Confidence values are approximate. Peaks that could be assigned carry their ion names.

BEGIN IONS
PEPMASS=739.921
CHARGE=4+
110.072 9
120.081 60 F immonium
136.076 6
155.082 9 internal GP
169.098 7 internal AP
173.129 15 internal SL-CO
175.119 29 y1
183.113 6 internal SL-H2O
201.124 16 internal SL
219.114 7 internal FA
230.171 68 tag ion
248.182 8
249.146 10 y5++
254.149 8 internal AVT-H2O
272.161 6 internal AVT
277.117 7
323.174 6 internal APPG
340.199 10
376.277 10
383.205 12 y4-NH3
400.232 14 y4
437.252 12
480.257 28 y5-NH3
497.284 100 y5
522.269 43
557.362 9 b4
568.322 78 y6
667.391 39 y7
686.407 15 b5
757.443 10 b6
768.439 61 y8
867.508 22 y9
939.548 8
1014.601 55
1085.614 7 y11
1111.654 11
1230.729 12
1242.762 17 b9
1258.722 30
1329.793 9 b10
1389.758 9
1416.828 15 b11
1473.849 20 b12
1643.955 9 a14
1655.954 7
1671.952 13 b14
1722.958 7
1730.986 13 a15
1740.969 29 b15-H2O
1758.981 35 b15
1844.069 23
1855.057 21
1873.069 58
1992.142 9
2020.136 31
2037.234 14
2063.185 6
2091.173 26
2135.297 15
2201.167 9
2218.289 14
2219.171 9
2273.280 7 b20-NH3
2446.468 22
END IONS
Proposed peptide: GAAK(tmt)EAAGK(tmt)SSGPTSLFAVTVAPPGAR
Match probability: 0.99
Modifications: a TMT 6/10/11-plex tag on K4 and a TMT 6/10/11-plex tag on K9
Matched intensity: 62%
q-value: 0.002
Precursor neutral mass: 2955.655 Da

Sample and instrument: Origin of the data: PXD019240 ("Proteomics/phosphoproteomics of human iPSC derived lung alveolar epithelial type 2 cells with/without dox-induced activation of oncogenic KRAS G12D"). Derived from Homo sapiens. Experimental condition: strain: iPSC line with NKX2-1 GFP and SFTPC tdTomato reporters; material: iPSC-derived alveolar epithelial type 2 cells; genotype: doxycycline-inducible KRAS G12D in AAVS1; extract: whole proteome; tmt mix: doxycycline vs vehicle. For digestion, trypsin was used. Instrument | Q Exactive HF-X. Where isotope peaks gave a fragment's charge, it was converted to its singly charged m/z.